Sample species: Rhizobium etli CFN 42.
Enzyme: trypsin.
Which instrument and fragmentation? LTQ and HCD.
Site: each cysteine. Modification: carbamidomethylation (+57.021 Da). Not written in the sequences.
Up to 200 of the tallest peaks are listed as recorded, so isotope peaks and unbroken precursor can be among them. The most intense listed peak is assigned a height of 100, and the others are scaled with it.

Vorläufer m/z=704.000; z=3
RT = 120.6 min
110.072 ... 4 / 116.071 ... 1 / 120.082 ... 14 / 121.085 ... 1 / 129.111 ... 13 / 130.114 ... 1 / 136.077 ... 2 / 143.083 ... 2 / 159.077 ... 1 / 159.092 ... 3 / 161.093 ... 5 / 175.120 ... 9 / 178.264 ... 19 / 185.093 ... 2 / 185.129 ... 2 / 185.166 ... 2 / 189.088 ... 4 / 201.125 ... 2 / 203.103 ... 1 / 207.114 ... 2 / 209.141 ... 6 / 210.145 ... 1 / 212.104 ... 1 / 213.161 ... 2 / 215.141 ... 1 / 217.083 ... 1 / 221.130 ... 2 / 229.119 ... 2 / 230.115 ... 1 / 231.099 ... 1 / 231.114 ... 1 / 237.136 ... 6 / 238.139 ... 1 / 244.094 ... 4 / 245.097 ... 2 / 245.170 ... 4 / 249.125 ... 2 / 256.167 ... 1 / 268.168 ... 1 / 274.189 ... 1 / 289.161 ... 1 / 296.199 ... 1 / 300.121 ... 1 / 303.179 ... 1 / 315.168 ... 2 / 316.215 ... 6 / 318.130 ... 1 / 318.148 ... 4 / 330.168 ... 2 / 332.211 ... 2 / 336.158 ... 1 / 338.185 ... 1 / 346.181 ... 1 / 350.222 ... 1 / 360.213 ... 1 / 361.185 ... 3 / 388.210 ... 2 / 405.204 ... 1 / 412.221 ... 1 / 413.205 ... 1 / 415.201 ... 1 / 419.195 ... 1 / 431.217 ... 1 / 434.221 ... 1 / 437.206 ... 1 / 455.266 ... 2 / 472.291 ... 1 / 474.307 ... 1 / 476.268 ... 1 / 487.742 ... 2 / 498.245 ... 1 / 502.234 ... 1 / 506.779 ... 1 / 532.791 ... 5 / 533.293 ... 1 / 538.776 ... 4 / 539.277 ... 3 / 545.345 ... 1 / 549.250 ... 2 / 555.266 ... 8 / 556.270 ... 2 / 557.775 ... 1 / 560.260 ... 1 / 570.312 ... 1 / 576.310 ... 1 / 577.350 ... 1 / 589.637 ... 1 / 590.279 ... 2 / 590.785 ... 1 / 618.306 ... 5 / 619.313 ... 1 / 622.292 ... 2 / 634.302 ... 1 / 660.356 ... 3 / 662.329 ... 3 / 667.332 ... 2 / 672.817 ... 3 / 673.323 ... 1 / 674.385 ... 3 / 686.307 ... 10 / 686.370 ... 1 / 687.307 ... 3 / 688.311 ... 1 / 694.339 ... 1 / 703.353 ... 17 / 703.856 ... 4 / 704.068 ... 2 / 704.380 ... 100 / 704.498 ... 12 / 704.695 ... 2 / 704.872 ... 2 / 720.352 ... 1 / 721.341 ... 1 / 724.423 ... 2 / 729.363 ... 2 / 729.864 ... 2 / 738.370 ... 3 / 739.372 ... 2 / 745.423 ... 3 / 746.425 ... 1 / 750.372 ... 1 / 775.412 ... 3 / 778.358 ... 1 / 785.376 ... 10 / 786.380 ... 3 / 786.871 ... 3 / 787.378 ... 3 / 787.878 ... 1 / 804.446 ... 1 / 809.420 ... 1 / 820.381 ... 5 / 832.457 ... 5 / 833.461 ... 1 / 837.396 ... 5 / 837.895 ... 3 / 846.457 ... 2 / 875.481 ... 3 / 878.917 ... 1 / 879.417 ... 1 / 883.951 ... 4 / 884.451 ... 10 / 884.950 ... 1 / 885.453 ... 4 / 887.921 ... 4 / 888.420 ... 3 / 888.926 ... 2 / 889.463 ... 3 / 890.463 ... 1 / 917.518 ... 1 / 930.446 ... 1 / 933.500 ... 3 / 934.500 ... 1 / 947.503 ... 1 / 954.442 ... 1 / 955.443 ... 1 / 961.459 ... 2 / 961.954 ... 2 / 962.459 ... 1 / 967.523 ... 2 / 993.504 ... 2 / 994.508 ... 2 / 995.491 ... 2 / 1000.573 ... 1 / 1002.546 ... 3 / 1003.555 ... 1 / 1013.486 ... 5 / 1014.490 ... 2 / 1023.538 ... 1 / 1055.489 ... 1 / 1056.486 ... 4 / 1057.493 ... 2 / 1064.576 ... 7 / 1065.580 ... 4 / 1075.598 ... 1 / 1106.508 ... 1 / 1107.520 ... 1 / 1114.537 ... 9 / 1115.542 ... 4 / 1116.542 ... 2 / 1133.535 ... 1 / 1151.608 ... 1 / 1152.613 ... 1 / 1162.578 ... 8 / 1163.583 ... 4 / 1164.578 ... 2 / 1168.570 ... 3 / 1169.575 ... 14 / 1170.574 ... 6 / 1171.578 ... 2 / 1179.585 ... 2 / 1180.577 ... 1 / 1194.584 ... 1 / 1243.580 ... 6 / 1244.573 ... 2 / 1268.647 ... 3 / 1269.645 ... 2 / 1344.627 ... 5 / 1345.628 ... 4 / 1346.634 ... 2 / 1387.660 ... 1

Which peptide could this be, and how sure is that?
TSFTTDLTETEVVMGHGER (99%)

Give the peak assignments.
175.120 → y1+ +R
361.185 → y3+ +GE
498.245 → y4+ +H
555.266 → y5+ +G
686.307 → y6+ +M
785.376 → y7+ +V
884.451 → y8+ +V
1013.486 → y9+ +E
1114.537 → y10+ +T
557.775 → y10++
1243.580 → y11+ +E
622.292 → y11++
1344.627 → y12+ +T
672.817 → y12++
729.363 → y13++ +L
786.871 → y14++ +D
837.396 → y15++ +T
887.921 → y16++ +T
961.459 → y17++ +F
189.088 → b2+ +TS
336.158 → b3+ +F
437.206 → b4+ +T
720.352 → y13-H2O++
778.358 → y14-NH3++
878.917 → y16-H2O++
318.148 → b3-H2O+
419.195 → b4-H2O+
161.093 → a2+
300.121 → int(TTD-H2O)
318.130 → int(TTD)
330.168 → int(TDL)
431.217 → int(TTDL)
110.072 → imm H
120.082 → imm F
121.085 → imm F isotope
556.270 → y5+ isotope
673.323 → y12++ isotope
687.307 → y6+ isotope
688.311 → y6+ 2nd isotope
729.864 → y13++ isotope
786.380 → y7+ isotope
787.378 → y14++ isotope
787.878 → y14++ 2nd isotope
837.895 → y15++ isotope
879.417 → y16-H2O++ isotope
885.453 → y8+ isotope
888.420 → y16++ isotope
888.926 → y16++ 2nd isotope
961.954 → y17++ isotope
962.459 → y17++ 2nd isotope
1014.490 → y9+ isotope
1115.542 → y10+ isotope
1116.542 → y10+ 2nd isotope
1244.573 → y11+ isotope
1345.628 → y12+ isotope
1346.634 → y12+ 2nd isotope

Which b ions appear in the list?
b2, b3 and b4.